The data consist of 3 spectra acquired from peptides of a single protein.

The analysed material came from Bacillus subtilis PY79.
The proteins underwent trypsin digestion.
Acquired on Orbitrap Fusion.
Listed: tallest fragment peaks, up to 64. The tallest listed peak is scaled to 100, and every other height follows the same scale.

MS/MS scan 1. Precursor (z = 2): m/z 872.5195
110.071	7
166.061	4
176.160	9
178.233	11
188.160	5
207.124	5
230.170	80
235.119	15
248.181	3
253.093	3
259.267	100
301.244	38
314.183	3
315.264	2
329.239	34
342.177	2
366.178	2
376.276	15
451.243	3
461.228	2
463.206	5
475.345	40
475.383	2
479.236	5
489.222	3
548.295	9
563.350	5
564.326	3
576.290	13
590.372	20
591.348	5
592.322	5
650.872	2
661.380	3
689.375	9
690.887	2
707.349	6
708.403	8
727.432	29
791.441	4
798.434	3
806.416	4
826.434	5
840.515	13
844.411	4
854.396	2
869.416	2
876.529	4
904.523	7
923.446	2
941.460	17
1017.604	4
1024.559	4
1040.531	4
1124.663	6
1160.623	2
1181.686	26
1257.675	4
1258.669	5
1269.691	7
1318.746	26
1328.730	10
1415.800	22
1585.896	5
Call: (+229.16)-VPHGGGGIIHDVK(+229.16)
How sure: firm
Could also be: none in contention
Assigned peaks: immonium H (110.071) | int. PH-CO (207.124) | tag ion (230.170) | int. PH (235.119) | int. HD (253.093) | a1 (301.244) | b1 (329.239) | int. IHD (366.178) | y1 (376.276) | int. PHGGGG (463.206) | y2 (475.345) | b3 (563.350) | y3 (590.372) | y10++ (591.348) | y11-H2O++ (650.872) | y12++ (708.403) | y4 (727.432) | b7 (791.441) | y5 (840.515) | a8 (876.529) | b8 (904.523) | b9 (1017.604) | y9 (1124.663) | y10 (1181.686) | b11 (1269.691) | y11 (1318.746) | y12 (1415.800)

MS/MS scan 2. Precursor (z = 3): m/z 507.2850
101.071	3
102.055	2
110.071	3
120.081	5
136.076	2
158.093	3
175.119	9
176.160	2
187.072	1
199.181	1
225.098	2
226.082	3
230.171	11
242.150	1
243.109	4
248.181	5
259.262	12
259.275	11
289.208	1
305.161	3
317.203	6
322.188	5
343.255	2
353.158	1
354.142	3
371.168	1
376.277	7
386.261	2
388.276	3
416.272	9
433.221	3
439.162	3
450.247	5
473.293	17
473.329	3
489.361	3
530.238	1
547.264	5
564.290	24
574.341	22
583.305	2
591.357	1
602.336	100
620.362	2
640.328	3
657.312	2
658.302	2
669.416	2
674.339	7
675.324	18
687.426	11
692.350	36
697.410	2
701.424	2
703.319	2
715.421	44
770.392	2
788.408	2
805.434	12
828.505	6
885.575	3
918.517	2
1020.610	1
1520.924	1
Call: (+229.16)-SVGELLQNQFR
How sure: firm
Could also be: none in contention
Assigned peaks: immonium Q (101.071) | immonium E (102.055) | immonium F (120.081) | y1-NH3 (158.093) | y1 (175.119) | int. GE (187.072) | tag ion (230.171) | int. LQ (242.150) | int. QN (243.109) | a1 (289.208) | y2-NH3 (305.161) | b1 (317.203) | y2 (322.188) | int. QNQ (371.168) | a2 (388.276) | b2 (416.272) | y3-NH3 (433.221) | y3 (450.247) | b3 (473.293) | y4-NH3 (547.264) | y4 (564.290) | a4 (574.341) | b4 (602.336) | y5-NH3 (675.324) | a5 (687.426) | y5 (692.350) | b5-H2O (697.410) | b5 (715.421) | y6-NH3 (788.408) | y6 (805.434) | b6 (828.505) | y7 (918.517)

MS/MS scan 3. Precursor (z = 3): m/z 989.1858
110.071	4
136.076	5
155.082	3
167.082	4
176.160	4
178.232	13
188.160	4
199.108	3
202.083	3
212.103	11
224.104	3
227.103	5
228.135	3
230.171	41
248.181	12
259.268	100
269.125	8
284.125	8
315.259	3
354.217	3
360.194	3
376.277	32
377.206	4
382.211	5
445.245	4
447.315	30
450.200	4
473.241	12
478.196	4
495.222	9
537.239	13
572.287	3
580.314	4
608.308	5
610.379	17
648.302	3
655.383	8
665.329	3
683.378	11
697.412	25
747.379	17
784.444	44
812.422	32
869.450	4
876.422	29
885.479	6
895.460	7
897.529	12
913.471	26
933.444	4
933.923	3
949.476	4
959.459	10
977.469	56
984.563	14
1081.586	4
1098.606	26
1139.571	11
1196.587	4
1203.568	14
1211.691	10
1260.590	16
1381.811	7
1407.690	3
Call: (+229.16)-M(+15.99)C(+57.02)PIETPEGPNIGLINSLSSYAK(+229.16)
How sure: firm
Could also be: none in contention
Assigned peaks: immonium Y (136.076) | int. GP (155.082) | int. TP (199.108) | int. NS (202.083) | int. PN (212.103) | int. PE (227.103) | int. NI (228.135) | tag ion (230.171) | int. GPN (269.125) | int. PEG (284.125) | y1 (376.277) | b1 (377.206) | int. GPNI (382.211) | y2 (447.315) | b2-CH4SO (473.241) | int. PEGPN (495.222) | b2 (537.239) | int. PEGPNI (608.308) | y3 (610.379) | b4-CH4SO (683.378) | y4 (697.412) | b4 (747.379) | y5 (784.444) | b5-CH4SO (812.422) | b5 (876.422) | y6 (897.529) | b6-CH4SO (913.471) | a6 (949.476) | b6-H2O (959.459) | b6 (977.469) | y7 (984.563) | y8-NH3 (1081.586) | y8 (1098.606) | b8-CH4SO (1139.571) | b9-CH4SO (1196.587) | b8 (1203.568) | y9 (1211.691) | b9 (1260.590) | b11-CH4SO (1407.690)

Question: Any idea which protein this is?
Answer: DNA-directed RNA polymerase subunit beta (rpoB, P37870).

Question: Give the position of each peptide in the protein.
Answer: SVGELLQNQFR (411-421), MCPIETPEGPNIGLINSLSSYAK (514-536), VPHGGGGIIHDVK (879-891).

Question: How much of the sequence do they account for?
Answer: The covered part amounts to 47 of 1193 residues (4%).